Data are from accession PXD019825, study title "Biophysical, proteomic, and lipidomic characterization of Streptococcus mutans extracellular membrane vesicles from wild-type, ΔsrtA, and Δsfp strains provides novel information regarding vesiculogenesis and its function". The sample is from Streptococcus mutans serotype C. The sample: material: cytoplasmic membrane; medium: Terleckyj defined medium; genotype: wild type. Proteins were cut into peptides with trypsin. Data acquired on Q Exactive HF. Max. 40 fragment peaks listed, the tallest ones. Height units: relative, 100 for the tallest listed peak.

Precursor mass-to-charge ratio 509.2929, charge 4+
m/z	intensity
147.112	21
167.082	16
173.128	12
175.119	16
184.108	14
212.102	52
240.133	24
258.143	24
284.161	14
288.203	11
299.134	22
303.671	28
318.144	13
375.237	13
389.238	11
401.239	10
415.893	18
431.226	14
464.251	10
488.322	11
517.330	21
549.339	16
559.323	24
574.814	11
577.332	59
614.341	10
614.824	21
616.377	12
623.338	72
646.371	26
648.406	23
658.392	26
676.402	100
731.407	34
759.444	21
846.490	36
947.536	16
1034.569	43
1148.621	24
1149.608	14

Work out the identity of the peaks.
b6 = 676.40, y11²⁺ = 623.34, b5 = 577.33, int. PN = 212.10, y9 = 1034.57, y7 = 846.49, y5 = 646.37, b6-H2O = 658.39, b5-H2O = 559.32, y2-H2O = 258.14, y10 = 1148.62, a6 = 648.41, int. PNS = 299.13, y1 = 147.11, y4 = 517.33, y11-NH3²⁺ = 614.82, y11³⁺ = 415.89, y8 = 947.54, a5 = 549.34, int. PN-CO = 184.11, y3 = 389.24, y10²⁺ = 574.81, int. TSIV = 401.24, b4 = 464.25

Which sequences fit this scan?
  KFTSIVLPNSTSIEKIEK (0.99)

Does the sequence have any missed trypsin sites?
2: after K1 and K15.

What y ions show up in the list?
y1, y3, y4, y5, y7, y8, y9, y10 and y11.